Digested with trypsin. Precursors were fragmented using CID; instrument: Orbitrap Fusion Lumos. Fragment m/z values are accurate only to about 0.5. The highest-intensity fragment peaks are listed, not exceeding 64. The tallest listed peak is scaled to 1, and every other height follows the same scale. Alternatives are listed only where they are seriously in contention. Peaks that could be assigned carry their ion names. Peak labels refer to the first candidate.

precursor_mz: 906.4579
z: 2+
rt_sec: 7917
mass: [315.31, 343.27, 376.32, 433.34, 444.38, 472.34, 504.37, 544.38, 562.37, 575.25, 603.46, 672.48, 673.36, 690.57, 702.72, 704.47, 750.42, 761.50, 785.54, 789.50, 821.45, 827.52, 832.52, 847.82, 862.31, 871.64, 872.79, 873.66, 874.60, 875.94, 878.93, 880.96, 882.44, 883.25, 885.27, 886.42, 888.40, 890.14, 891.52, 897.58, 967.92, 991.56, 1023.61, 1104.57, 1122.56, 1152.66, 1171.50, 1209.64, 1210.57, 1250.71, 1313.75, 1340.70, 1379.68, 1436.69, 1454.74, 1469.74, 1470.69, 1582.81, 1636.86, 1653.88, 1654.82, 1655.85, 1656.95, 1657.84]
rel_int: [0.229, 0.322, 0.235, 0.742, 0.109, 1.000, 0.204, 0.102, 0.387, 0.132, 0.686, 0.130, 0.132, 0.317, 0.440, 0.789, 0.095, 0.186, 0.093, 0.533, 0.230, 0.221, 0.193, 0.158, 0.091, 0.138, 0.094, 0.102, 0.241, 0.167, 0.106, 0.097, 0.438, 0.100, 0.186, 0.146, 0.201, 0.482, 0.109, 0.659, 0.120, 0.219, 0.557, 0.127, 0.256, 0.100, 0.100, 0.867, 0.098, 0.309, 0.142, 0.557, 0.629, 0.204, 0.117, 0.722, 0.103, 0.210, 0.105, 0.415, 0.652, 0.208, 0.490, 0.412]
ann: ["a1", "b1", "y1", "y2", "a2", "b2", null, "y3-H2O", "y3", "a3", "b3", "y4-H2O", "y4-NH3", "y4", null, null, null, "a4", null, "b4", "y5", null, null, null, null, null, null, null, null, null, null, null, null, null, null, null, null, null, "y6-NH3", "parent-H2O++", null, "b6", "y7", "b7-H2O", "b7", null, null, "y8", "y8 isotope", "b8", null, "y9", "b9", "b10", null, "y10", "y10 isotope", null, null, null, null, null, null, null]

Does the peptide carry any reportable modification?
Yes (a TMT 6/10/11-plex tag on the N-terminus and a TMT 6/10/11-plex tag on K11).

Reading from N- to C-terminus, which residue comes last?
The residue is lysine (K).

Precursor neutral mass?
By the relation M = (m/z − 1.00728) × 2, M is 1810.901 Da.

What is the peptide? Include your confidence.
(+229.16)-IEMWDSMQEGK(+229.16)
Assignment confidence: 0.99
Next best: -